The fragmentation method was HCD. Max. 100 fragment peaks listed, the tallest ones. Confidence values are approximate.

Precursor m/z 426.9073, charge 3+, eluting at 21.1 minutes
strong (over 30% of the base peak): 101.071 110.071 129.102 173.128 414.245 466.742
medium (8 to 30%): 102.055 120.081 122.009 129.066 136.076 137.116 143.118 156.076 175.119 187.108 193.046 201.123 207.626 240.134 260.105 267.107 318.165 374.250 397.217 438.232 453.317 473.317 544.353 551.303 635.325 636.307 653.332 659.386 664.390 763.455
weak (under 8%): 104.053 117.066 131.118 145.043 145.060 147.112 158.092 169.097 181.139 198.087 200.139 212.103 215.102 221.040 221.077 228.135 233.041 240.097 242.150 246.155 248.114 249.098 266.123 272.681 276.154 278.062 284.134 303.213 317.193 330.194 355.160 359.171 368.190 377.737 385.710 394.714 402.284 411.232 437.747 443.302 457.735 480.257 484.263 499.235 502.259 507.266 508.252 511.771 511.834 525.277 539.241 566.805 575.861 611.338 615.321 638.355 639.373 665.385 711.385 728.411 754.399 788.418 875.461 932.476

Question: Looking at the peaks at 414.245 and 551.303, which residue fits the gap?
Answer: A gap of 137.058 fits histidine (H), residue mass 137.059.

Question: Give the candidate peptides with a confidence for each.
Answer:
1. KQMQVLHPAAR 99%

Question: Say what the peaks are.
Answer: [(175.119, "y1+"), (246.155, "y2+"), (317.193, "y3+"), (414.245, "y4+"), (207.626, "y4++"), (551.303, "y5+"), (276.154, "y5++"), (664.390, "y6+"), (763.455, "y7+"), (615.321, "b5+"), (728.411, "b6+"), (158.092, "y1-NH3+"), (397.217, "y4-NH3+"), (437.747, "y8-NH3++"), (240.134, "b2-NH3+"), (499.235, "b4-NH3+"), (711.385, "b6-NH3+"), (359.171, "int MQV"), (101.071, "Imm-Q"), (104.053, "Imm-M"), (110.071, "Imm-H")]